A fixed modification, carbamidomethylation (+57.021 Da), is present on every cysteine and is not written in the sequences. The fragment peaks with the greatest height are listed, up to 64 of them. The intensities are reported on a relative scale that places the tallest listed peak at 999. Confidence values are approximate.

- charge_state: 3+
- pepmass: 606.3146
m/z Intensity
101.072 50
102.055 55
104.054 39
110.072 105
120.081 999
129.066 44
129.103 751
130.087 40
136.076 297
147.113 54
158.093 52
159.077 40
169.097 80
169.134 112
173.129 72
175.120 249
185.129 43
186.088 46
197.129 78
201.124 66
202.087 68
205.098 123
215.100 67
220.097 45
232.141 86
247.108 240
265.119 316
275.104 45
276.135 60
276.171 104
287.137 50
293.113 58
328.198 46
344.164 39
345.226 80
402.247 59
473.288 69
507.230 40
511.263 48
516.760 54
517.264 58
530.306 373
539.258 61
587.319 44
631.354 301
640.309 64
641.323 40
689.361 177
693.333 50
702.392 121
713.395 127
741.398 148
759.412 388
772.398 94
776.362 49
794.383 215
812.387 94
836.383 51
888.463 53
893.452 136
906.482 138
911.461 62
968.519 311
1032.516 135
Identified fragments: {"175.120": "y1 +R", "232.141": "y2 +G", "345.226": "y3 +L", "473.288": "y4 +Q", "530.306": "y5 +G", "631.354": "y6 +T", "702.392": "y7 +A", "759.412": "y8 +G", "906.482": "y9 +F", "539.258": "b6", "640.309": "b7 +T", "812.387": "b9 +AT", "911.461": "b10 +V", "158.093": "y1-NH3", "328.198": "y3-NH3", "741.398": "y8-H2O", "888.463": "y9-H2O", "693.333": "b8-H2O", "794.383": "b9-H2O", "893.452": "b10-H2O", "511.263": "a6", "129.066": "int GA", "159.077": "int TG", "173.129": "int SL-CO", "186.088": "int GQ", "201.124": "int SL", "205.098": "int FG", "276.135": "int FGA", "287.137": "int TGQ", "101.072": "imm. Q", "110.072": "imm. H", "120.081": "imm. F"}
Shortlist:
  SSLGGHTATVFGATGQLGR: 99%
Chemical formula: C77H125N25O26
Calculated mass: 1815.9228 Da
Protein match: NADH-ubiquinone oxidoreductase 40 kDa subunit, mitochondrial (nuo40, P25284)
Position in protein: 47-65
Order taken from the database: S1-H6, A8-T9

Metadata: Species: Neurospora crassa. Recorded for this sample: strain: FGSC 2489; genotype: wild type; medium: Vogel's salts, pre-grown on 2% sucrose; treatment: D-xylose; dose: 2 mM; time: 2 minute. Proteolytic enzyme: trypsin. The instrument in this experiment was Q Exactive.